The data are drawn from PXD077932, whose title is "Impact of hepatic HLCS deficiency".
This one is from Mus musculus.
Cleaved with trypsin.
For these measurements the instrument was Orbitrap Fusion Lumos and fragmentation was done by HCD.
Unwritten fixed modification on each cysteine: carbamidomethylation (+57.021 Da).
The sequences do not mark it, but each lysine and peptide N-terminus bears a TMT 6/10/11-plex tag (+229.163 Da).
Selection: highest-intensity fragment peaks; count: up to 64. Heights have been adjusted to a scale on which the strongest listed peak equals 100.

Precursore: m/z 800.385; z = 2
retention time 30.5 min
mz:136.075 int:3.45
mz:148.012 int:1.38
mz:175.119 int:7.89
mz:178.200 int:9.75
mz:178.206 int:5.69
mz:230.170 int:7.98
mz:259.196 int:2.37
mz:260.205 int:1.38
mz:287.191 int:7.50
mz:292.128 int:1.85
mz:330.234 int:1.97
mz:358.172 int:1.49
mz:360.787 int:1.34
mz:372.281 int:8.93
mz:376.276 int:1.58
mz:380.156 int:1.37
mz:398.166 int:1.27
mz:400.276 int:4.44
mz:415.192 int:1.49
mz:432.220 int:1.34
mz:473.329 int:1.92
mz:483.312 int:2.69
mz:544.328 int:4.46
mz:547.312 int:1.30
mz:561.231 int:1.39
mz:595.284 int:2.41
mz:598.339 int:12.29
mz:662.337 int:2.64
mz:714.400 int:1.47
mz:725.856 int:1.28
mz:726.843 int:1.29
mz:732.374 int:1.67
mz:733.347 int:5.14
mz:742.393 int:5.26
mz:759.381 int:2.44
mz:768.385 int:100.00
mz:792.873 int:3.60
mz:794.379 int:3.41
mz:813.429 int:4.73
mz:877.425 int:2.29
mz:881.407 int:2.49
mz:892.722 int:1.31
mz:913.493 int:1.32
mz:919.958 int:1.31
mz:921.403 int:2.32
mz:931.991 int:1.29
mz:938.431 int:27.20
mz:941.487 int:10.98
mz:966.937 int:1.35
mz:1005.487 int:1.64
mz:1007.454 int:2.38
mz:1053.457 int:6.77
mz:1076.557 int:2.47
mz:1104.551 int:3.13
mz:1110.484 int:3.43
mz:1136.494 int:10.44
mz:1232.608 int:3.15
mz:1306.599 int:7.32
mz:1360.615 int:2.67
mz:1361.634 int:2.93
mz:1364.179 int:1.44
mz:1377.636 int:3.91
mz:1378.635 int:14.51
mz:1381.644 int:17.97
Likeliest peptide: GLM[+15.9949]DGSAQYQER
Estimated confidence: 99%
Calculated monoisotopic mass: 1598.7562 Da
Intensity explained: 68%
Backbone bonds with an ion: 10 of 11
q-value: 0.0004
Order taken from the database: Q10-E11
Ions assigned: 136.08 = imm Y, 175.12 = y1+, 230.17 = whole tag, 259.20 = a1+, 287.19 = b1+, 372.28 = a2+, 400.28 = b2+, 415.19 = y3-NH3+, 432.22 = y3+, 483.31 = b3-CH4SO+, 547.31 = b3+, 595.28 = y4+, 598.34 = b4-CH4SO+, 662.34 = b4+, 742.39 = b6-CH4SO+, 768.39 = parent-CH4SO++, 794.38 = y6+, 813.43 = b7-CH4SO+, 877.43 = b7+, 881.41 = y7+, 921.40 = y8-NH3+, 938.43 = y8+, 941.49 = b8-CH4SO+, 1005.49 = b8+, 1053.46 = y9+, 1104.55 = b9-CH4SO+, 1136.49 = y10-CH4SO+, 1232.61 = b10-CH4SO+